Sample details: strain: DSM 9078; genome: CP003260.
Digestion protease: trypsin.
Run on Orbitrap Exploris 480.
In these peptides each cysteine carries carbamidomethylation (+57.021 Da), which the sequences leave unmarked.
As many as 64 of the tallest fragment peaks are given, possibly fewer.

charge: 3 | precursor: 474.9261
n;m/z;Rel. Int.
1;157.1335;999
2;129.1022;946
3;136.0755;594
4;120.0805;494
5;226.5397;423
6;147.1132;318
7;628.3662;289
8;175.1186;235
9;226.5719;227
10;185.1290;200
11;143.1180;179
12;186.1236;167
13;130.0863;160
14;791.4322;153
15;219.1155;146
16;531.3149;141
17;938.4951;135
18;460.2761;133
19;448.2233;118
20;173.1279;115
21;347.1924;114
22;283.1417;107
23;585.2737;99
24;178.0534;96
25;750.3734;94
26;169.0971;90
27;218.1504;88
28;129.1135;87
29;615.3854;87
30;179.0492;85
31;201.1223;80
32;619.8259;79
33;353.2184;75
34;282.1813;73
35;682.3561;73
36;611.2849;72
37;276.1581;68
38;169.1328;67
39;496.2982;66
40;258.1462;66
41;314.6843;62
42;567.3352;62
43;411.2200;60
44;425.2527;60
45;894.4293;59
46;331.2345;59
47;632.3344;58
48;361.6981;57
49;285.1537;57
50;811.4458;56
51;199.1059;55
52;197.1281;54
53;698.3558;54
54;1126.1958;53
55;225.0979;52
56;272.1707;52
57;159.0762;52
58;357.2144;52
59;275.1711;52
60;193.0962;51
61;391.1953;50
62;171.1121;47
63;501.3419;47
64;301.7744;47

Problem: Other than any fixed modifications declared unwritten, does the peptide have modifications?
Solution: No reportable modification.

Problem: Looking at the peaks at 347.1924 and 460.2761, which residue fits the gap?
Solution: Measured gap 113.0837 versus residue mass 113.0841: a match to leucine or isoleucine (L/I).

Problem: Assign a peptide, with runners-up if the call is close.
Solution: AIDGKFYPALAEK [very high, 99%]

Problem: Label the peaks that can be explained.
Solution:
- 120.0805: F immonium
- 129.1022: y1-H2O
- 130.0863: y1-NH3
- 136.0755: Y immonium
- 147.1132: y1
- 157.1335: a2
- 169.0971: internal PA
- 185.1290: b2
- 186.1236: internal GK
- 258.1462: y2-H2O
- 276.1581: y2
- 282.1813: internal PAL
- 314.6843: y6 2+
- 347.1924: y3
- 353.2184: internal PALA
- 460.2761: y4
- 531.3149: y5
- 619.8259: y11 2+
- 628.3662: y6
- 632.3344: b6
- 791.4322: y7
- 938.4951: y8

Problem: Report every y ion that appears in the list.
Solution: y1, y2, y3, y4, y5, y6, y7, y8 and y11.

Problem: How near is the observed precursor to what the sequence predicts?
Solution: Expected m/z 474.9258; deviation +0.7 ppm.

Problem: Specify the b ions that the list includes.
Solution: b2 and b6.

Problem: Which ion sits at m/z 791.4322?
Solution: The m/z 791.4322 peak is y7, meaning the last 7 residues (YPALAEK), charge 1+.